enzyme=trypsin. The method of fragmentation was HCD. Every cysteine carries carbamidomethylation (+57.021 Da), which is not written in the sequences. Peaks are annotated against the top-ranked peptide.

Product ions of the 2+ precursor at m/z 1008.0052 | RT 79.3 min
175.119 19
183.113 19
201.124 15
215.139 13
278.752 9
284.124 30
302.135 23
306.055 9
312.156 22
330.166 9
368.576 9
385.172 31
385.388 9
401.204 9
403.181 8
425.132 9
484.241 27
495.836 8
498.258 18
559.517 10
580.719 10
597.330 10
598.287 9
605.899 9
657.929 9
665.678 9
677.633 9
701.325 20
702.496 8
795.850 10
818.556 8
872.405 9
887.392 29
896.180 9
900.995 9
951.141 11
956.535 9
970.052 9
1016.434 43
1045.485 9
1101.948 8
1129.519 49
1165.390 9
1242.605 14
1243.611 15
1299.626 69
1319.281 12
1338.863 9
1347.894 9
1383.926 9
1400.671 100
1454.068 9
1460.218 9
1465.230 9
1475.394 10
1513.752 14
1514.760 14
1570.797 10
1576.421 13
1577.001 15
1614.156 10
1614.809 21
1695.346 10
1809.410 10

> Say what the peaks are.
175.119 -> y1 +R, 701.325 -> y5, 887.392 -> y7 +GE, 1016.434 -> y8 +Q(deam), 1129.519 -> y9 +I, 1242.605 -> y10 +L, 1299.626 -> y11 +G, 1400.671 -> y12 +T, 1513.752 -> y13 +I, 1614.809 -> y14 +T, 201.124 -> b2 +VT, 330.166 -> b3 +E, 401.204 -> b4 +A, 183.113 -> b2-H2O, 312.156 -> b3-H2O, 484.241 -> b5-H2O, 597.330 -> b6-H2O, 215.139 -> TI internal, 284.124 -> TEA-H2O internal, 302.135 -> TEA internal, 403.181 -> TEAT internal, 1243.611 -> y10+i, 1514.760 -> y13+i

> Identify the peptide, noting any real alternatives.
* VTEATITGLIQ(deam)GEEYSFR, secure, 99%

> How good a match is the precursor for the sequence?
Calculated m/z 1008.0020 implies an error of +3.1 ppm.